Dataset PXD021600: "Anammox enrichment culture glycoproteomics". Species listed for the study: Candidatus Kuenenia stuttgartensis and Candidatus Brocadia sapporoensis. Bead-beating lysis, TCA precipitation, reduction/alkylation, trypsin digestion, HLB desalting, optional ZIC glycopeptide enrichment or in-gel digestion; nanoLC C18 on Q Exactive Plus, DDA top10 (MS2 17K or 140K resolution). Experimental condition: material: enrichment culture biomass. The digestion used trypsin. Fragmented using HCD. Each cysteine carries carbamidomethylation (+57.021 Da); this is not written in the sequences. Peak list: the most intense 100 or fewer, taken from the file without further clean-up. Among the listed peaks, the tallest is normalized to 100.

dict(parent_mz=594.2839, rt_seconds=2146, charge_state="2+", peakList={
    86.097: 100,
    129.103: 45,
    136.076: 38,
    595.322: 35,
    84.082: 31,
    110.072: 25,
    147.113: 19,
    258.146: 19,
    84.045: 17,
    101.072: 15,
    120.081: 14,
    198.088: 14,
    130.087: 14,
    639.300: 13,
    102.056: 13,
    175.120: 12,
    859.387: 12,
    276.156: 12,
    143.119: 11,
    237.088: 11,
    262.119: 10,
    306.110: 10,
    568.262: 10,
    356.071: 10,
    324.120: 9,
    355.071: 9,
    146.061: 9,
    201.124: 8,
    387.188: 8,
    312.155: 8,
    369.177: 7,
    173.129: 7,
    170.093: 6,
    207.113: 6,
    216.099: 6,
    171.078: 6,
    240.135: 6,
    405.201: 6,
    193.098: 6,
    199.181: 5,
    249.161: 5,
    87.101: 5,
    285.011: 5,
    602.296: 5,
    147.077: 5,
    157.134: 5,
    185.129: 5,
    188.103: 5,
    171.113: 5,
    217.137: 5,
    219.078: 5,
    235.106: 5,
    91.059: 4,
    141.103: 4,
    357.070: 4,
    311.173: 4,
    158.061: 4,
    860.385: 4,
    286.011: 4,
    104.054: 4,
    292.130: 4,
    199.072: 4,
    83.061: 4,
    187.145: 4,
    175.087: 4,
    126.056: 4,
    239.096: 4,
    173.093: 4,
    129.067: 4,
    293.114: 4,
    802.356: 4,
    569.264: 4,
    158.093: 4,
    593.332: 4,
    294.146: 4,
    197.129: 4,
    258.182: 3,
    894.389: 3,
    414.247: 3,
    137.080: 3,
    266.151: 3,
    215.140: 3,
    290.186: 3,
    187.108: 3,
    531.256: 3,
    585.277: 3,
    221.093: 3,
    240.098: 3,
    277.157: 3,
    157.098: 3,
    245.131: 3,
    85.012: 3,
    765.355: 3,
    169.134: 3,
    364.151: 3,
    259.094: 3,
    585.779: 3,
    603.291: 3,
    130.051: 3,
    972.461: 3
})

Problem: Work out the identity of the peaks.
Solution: y1 +K = 147.11, y2 +E = 276.16, y3 +E = 405.20, y4 +Y = 568.26, y5 +A = 639.30, y6 +Y = 802.36, y7 +G = 859.39, y8 +L = 972.46, b2 +QS = 216.10, y1-18 = 129.10, y1-17 = 130.09, y2-18 = 258.15, y3-18 = 387.19, b2-18 = 198.09, b2-17 = 199.07, b3-18 = 311.17, b3-17 = 312.16, b4-17 = 369.18, b5-18 = 531.26, b6-18 = 602.30, b7-18 = 765.36, b8-18 = 894.39, a1 = 101.07, a2 = 188.10, parent-18^2+ = 585.28, int. LG-28 = 143.12, int. LG = 171.11, int. SL-28 = 173.13, int. GY-28 = 193.10, int. SL = 201.12, int. YA-28 = 207.11, int. GY = 221.09, int. YA = 235.11, int. EE = 259.09, int. GYA = 292.13, int. YE = 293.11, int. AYE = 364.15, immonium E-18 = 84.05, immonium K-17 = 84.08, immonium L/I = 86.10, immonium E = 102.06, immonium Y = 136.08, immonium L/I isotope = 87.10, immonium Y isotope = 137.08, y2 isotope = 277.16, y4 isotope = 569.26, parent-18^2+ isotope = 585.78, y7 isotope = 860.39

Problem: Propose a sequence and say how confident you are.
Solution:
#1 QSLGYAYEEK (0.99)

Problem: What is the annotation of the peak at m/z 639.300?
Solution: At m/z 639.300 the ion is y5, which denotes the last 5 residues (AYEEK), charge 1+.

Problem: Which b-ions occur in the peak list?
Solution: b2.